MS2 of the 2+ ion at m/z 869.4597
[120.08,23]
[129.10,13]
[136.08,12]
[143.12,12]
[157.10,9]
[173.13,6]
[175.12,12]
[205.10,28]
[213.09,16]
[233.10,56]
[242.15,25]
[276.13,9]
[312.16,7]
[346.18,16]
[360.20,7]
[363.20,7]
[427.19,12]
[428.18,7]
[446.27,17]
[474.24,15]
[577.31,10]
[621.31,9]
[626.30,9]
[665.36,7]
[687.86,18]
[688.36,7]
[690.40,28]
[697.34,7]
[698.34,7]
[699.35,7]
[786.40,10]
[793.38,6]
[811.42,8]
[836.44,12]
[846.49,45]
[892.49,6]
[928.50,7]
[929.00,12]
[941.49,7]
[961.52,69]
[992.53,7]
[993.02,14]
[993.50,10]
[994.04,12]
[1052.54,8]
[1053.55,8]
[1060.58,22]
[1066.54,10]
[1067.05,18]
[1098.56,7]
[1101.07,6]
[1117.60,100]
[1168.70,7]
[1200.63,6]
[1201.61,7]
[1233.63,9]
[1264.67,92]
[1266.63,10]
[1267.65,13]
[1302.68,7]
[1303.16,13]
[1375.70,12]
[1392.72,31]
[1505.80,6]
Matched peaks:
- 175.12: y1 +R
- 446.27: y4 +SLA
- 577.31: y5 +M
- 690.40: y6 +L
- 846.49: y8 +GV
- 961.52: y9 +D
- 1060.58: y10 +V
- 1117.60: y11 +G
- 1264.67: y12 +F
- 1392.72: y13 +Q
- 1505.80: y14 +I
- 233.10: b2 +TM
- 346.18: b3 +I
- 474.24: b4 +Q
- 621.31: b5 +F
- 1375.70: y13-NH3
- 687.86: y13-H2O^2+
- 688.36: y13-NH3^2+
- 205.10: a2
- 129.10: internal-GV-CO
- 157.10: internal-GV
- 242.15: internal-IQ
- 276.13: internal-QF
- 120.08: imm(F)
Leading candidate: TMIQFGVDGVLMSLAR [high, 99%]
Modified residues: none | Molecular formula: C76H128N20O22S2 | Calculated mass: 1736.8953 Da | Mass error: +5.5 ppm | Share of listed intensity explained: 65% | Bond coverage: 11 of 15 | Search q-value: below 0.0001 | Source protein: Transcriptional regulator, LacI family (Celly_0704, F0RBS2) | Position in protein: 115-130 | Observed mass: 1736.905 Da | Order taken from the database: T1-M2, G9-V10, S13-A15

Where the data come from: The study covers Cellulophaga lytica and Pseudosulfitobacter pseudonitzschiae. Enzyme: trypsin. Acquisition: HCD on Orbitrap Exploris 480.